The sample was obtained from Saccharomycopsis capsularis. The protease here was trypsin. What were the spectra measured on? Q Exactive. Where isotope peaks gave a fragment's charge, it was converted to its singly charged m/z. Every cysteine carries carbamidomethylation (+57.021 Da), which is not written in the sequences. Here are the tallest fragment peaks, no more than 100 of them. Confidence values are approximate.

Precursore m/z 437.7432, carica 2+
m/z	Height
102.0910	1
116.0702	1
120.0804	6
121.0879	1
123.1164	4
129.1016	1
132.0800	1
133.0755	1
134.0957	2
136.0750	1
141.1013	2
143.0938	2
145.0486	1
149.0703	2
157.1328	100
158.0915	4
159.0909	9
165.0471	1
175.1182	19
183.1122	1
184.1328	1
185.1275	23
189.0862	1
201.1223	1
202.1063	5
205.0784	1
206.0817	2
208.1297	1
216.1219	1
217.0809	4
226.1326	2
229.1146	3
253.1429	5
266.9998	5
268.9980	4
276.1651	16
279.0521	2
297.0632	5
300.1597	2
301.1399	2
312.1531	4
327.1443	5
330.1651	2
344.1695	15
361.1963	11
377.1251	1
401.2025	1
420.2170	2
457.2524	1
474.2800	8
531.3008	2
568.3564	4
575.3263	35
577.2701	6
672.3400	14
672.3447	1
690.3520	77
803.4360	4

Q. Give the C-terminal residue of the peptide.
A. The residue is arginine (R).

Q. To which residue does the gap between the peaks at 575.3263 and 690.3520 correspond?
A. The spacing comes out at 115.0257. That corresponds to aspartate (D), residue mass 115.0269.

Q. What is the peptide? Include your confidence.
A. ALDTIWR
Confidence: 99%

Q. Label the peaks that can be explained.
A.
mz,ion
175.1182,y1+
361.1963,y2+
474.2800,y3+
575.3263,y4+
690.3520,y5+
803.4360,y6+
185.1275,b2+
401.2025,b4+
158.0915,y1-NH3+
344.1695,y2-NH3+
457.2524,y3-NH3+
672.3447,y5-H2O+
157.1328,a2+
189.0862,internal-DT-CO
217.0809,internal-DT
312.1531,internal-LDT-H2O
330.1651,internal-LDT
159.0909,immonium W

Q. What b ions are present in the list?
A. b2 and b4.

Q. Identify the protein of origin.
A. Phosphate transporter (DASC09_047390, A0AAV5QRP6, Saccharomycopsis crataegensis), residues 236 to 242.

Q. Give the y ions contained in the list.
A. y1, y2, y3, y4, y5 and y6.